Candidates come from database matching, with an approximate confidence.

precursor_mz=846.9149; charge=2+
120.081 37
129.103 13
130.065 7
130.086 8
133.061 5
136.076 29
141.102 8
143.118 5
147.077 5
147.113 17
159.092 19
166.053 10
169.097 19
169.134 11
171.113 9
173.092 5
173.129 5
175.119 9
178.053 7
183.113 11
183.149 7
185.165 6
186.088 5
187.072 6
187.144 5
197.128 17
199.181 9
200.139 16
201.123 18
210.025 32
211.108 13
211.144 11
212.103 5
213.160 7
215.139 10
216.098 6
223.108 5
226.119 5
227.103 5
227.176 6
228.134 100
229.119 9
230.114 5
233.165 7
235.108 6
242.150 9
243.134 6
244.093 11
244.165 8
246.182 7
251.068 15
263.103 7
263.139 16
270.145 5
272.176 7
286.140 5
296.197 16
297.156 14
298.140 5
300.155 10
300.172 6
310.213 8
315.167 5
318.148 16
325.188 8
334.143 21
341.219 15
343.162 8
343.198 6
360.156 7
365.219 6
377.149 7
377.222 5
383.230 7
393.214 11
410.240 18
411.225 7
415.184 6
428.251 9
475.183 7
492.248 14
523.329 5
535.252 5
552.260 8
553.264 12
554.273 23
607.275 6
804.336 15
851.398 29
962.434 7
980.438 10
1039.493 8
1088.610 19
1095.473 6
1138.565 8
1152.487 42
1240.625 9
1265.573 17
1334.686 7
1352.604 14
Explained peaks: 147.113: y1+ +K; 246.182: y2+ +V; 377.222: y3+ +M; 492.248: y4+ +D; 607.275: y5+ +D; 851.398: y7+ +PF; 980.438: y8+ +E; 1095.473: y9+ +D; 1152.487: y10+ +G; 1265.573: y11+ +L; 1352.604: y12+ +S; 228.134: b2+ +LN; 341.219: b3+ +L; 428.251: b4+ +S; 129.103: y1-H2O+; 130.086: y1-NH3+; 962.434: y8-H2O+; 211.108: b2-NH3+; 410.240: b4-H2O+; 411.225: b4-NH3+; 523.329: b5-H2O+; 200.139: a2+; 286.140: int. LGD; 297.156: int. NLS-H2O; 315.167: int. NLS; 360.156: int. PFD; 415.184: int. LGDE; 475.183: int. PFDD; 120.081: immonium F
Putative peptide: LNLSLGDEPFDDMVK
Probability correct: 0.99
Runners-up: none
Calculated monoisotopic mass: 1691.8076 Da; Precursor mass error: +4.5 ppm; Matched intensity: 40%; Bond coverage: 12 of 14; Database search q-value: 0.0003; From protein: Parathion hydrolase-related protein (PLOB_00017557, A0ABN8NIK9); Residues: 69-83; Precursor neutral mass: 1691.815 Da; Order not fixed by the main ion series: L1-N2, P9-F10

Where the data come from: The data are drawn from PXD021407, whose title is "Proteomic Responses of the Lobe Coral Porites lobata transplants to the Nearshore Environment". The sample was sourced from Porites lobata. Sample conditions: material: coral fragment; extract: host S9 post-mitochondrial protein fraction, tryptic digest. For digestion, trypsin was used. The instrument in this experiment was Q Exactive; ions were fragmented by HCD.